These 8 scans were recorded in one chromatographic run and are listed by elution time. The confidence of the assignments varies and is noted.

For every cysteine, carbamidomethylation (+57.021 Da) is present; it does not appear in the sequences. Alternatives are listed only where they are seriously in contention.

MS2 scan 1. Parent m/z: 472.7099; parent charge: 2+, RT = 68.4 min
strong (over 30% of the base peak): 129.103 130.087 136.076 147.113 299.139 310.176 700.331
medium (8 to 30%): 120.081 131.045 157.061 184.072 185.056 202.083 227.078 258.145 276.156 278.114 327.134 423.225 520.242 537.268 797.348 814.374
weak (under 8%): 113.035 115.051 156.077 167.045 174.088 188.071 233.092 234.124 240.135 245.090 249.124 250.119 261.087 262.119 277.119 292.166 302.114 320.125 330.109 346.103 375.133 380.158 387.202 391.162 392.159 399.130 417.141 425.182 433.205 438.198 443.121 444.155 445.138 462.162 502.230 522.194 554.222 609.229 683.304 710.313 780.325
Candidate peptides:
#1 [Carbamyl]-SNYNFEK, secure
Fragment matches: y1 at 147.113 | y2 at 276.156 | y3 at 423.225 | y4 at 537.268 | y5 at 700.331 | y6 at 814.374 | b1 at 131.045 | b2 at 245.090 | b4 at 522.194 | y1-H2O at 129.103 | y1-NH3 at 130.087 | y2-H2O at 258.145 | y4-NH3 at 520.242 | y5-NH3 at 683.304 | y6-NH3 at 797.348 | b2-H2O at 227.078 | a3 at 380.158 | internal NF-CO at 234.124 | internal FE-CO at 249.124 | internal NY-CO at 250.119 | internal NF at 262.119 | internal FE at 277.119 | internal NY at 278.114 | internal NFE at 391.162 | internal NYN at 392.159 | internal YNF at 425.182 | internal YNFE at 554.222 | imm F at 120.081 | imm Y at 136.076

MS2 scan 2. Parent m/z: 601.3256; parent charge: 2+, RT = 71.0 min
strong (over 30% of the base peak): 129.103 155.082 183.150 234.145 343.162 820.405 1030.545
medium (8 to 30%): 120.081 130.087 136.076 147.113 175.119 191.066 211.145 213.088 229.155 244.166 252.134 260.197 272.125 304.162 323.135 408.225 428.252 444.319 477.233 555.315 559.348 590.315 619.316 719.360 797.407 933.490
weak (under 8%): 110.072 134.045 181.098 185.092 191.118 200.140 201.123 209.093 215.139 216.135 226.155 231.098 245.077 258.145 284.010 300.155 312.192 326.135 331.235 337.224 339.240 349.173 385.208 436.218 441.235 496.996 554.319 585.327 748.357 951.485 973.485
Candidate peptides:
#1 [Carbamyl]-KPITEIQDSK, secure
Fragment matches: y1 at 147.113 | y2 at 234.145 | y3 at 349.173 | y4 at 477.233 | y5 at 590.315 | y6 at 719.360 | y7 at 820.405 | y8 at 933.490 | y9 at 1030.545 | y1-H2O at 129.103 | y1-NH3 at 130.087 | y2-H2O at 216.135 | b2-NH3 at 252.134 | b8-NH3 at 951.485 | internal PIT at 312.192 | internal PITE at 441.235 | internal PITEI at 554.319

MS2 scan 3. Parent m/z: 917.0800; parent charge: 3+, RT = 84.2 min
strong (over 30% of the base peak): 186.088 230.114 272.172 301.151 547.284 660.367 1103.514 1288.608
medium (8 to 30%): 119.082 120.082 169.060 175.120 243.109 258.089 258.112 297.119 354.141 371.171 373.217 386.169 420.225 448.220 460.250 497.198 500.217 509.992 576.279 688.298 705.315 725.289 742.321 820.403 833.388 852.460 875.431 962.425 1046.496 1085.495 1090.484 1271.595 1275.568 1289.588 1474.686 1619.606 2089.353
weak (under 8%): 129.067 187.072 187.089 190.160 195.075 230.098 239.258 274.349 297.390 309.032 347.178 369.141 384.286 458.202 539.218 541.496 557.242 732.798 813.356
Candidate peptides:
#1 TQAFQEQEQGQGQGQGEPCISSTPR selected as M+1, outside chance
#2 TQAFQEQEQGQGQ[Deamidated]GQGEPCISSTPR, outside chance
#3 TQAFQEQEQGQGQGQ[Deamidated]GEPCISSTPR, outside chance
Fragment matches under the best match: y1 at 175.120 | y2 at 272.172 | y3 at 373.217 | y4 at 460.250 | y5 at 547.284 | y6 at 660.367 | y7 at 820.403 | y9 at 1046.496 | y10 at 1103.514 | y12 at 1288.608 | b2 at 230.114 | b3 at 301.151 | b4 at 448.220 | b5 at 576.279 | b6 at 705.315 | b7 at 833.388 | b8 at 962.425 | b9 at 1090.484 | b11 at 1275.568 | y10-H2O at 1085.495 | b6-NH3 at 688.298 | a4 at 420.225 | internal GE-H2O at 169.060 | internal QG at 186.088 | internal GE at 187.072 | internal GQG at 243.109 | internal QGQG at 371.171 | internal QEQ at 386.169 | internal EPCI at 500.217 | imm F at 120.082 | internal QG 13C at 187.089

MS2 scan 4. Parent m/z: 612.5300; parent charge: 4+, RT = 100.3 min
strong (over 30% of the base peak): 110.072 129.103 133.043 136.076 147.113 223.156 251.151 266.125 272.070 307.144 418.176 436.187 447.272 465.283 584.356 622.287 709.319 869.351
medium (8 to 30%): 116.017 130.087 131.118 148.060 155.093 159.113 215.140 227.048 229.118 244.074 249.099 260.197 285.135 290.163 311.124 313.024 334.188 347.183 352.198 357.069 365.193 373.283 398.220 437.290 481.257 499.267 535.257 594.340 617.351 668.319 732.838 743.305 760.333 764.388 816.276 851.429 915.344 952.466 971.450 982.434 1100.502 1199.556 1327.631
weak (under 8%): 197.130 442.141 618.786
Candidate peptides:
#1 HQVLNDRDEEVELCSSVECK selected as M+1, probable
Fragment matches: y1 at 147.113 | y2 at 307.144 | y3 at 436.187 | y4 at 535.257 | y5 at 622.287 | y6 at 709.319 | y7 at 869.351 | y8 at 982.434 | b2 at 266.125 | b3 at 365.193 | b10²⁺ at 618.786 | b11²⁺ at 668.319 | b12²⁺ at 732.838 | y1-H2O at 129.103 | y1-NH3 at 130.087 | y3-H2O at 418.176 | b2-NH3 at 249.099 | b3-H2O at 347.183 | internal EV at 229.118 | internal LNDR at 499.267 | imm H at 110.072 | imm C(cam) at 133.043

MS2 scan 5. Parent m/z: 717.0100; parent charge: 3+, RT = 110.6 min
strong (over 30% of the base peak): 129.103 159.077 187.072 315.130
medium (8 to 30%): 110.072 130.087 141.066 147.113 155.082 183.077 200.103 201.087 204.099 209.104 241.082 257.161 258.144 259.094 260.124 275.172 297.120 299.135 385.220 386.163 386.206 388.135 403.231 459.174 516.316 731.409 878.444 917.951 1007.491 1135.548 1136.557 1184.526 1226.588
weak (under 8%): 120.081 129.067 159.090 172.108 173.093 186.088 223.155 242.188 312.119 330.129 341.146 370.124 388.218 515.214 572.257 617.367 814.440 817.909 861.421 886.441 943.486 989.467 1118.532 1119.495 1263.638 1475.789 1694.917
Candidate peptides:
#1 DAQAEEEIKQEM[Oxidation]NTLQQK, secure
Fragment matches: y1 at 147.113 | y2 at 275.172 | y3 at 403.231 | y4 at 516.316 | y5 at 617.367 | y6 at 731.409 | y7 at 878.444 | y8 at 1007.491 | y9 at 1135.548 | y10 at 1263.638 | y13²⁺ at 817.909 | y15²⁺ at 917.951 | b2 at 187.072 | b3 at 315.130 | b4 at 386.163 | b5 at 515.214 | y1-H2O at 129.103 | y1-NH3 at 130.087 | y2-H2O at 257.161 | y2-NH3 at 258.144 | y3-H2O at 385.220 | y3-NH3 at 386.206 | y7-CH4SO at 814.440 | y7-NH3 at 861.421 | y8-CH4SO at 943.486 | y8-H2O at 989.467 | y9-NH3 at 1118.532 | b3-H2O at 297.120 | a2 at 159.077 | internal AQ-CO at 172.108 | internal AE-CO at 173.093 | internal AE-H2O at 183.077 | internal AQ at 200.103 | internal AE at 201.087 | internal EE-H2O at 241.082 | internal IK at 242.188 | internal EE at 259.094 | internal AEE-H2O at 312.119 | internal AEE at 330.129 | internal EEE-H2O at 370.124 | internal EEE at 388.135 | internal AEEE at 459.174 | y9 13C at 1136.557

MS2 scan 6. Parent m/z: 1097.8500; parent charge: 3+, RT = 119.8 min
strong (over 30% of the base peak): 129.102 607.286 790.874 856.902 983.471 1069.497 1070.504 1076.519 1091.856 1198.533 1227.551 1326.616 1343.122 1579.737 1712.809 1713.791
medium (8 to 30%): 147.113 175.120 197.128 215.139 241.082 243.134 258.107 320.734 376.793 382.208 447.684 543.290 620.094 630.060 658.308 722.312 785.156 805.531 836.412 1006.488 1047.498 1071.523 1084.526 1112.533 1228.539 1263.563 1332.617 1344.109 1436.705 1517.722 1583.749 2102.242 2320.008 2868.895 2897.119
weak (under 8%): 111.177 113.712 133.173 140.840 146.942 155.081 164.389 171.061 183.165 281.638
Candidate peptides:
#1 ELEEQPTREDVKEEPGVQESFLDANM[Oxidation]QK, probable
Fragment matches: y1 at 147.113 | y5 at 607.286 | y6 at 722.312 | y9 at 1069.497 | y10 at 1198.533 | y14 at 1579.737 | b2 at 243.134 | b8 at 983.471 | b9 at 1112.533 | b10 at 1227.551 | b11 at 1326.616 | b13 at 1583.749 | b14 at 1712.809 | b14²⁺ at 856.902 | b18²⁺ at 1047.498 | b23²⁺ at 1343.122 | y1-H2O at 129.102 | y5-CH4SO at 543.290 | b12-H2O at 1436.705 | a2 at 215.139 | a9 at 1084.526 | prec-CH4SO³⁺ at 1076.519 | prec-H2O³⁺ at 1091.856 | internal PG at 155.081 | internal EQ at 258.107 | internal PGVQ at 382.208 | y9 13C at 1070.504

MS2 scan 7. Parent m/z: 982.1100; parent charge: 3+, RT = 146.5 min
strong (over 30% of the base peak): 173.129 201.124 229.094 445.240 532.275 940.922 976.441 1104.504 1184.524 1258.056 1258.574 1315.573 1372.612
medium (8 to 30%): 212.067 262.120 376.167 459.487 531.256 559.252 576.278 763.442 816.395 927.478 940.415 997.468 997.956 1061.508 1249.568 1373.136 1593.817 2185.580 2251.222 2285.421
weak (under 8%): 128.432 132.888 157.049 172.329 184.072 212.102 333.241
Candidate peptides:
#1 SLNN[Deamidated]FCSQIGDDRPISYCHFSPNSK, uncertain
#2 SLNNFCSQIGDDRPISYCHFSPNSK selected as M+1, outside chance
Fragment matches under the best match: y4 at 445.240 | y5 at 532.275 | y7 at 816.395 | y8 at 976.441 | y16²⁺ at 940.415 | y19²⁺ at 1104.504 | y20²⁺ at 1184.524 | y21²⁺ at 1258.056 | y22²⁺ at 1315.573 | y23²⁺ at 1372.612 | b2 at 201.124 | y21-NH3²⁺ at 1249.568 | b5-H2O at 559.252 | a2 at 173.129 | internal PN at 212.102

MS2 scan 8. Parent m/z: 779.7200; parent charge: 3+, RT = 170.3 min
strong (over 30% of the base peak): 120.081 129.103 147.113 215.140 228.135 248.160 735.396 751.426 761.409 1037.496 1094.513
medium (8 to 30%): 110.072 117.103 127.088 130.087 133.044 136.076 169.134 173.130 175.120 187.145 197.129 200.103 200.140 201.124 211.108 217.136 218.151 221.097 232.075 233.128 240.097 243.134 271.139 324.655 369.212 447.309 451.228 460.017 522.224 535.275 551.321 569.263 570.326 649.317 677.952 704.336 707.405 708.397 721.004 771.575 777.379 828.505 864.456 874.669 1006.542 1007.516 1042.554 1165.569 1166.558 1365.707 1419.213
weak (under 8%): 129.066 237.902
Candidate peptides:
#1 ELLNVGVSSLCAGPYQNTADTK, probable
Fragment matches: y1 at 147.113 | y2 at 248.160 | y5 at 535.275 | y6 at 649.317 | y7 at 777.379 | y9 at 1037.496 | y10 at 1094.513 | y11 at 1165.569 | b2 at 243.134 | y1-H2O at 129.103 | y1-NH3 at 130.087 | b5-H2O at 551.321 | b7-H2O at 707.405 | b7-NH3 at 708.397 | a2 at 215.140 | internal NVG at 271.139 | imm C(cam) at 133.044 | imm Y at 136.076

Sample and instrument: Sample origin: Homo sapiens. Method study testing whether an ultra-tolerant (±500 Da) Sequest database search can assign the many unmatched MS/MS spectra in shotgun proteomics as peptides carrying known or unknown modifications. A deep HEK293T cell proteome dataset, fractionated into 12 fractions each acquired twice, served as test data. The sample: strain: HEK293T; material: cells; method: Q Exactive, data-dependent MS/MS. Peptides were generated by digestion with trypsin. Fragmentation by HCD.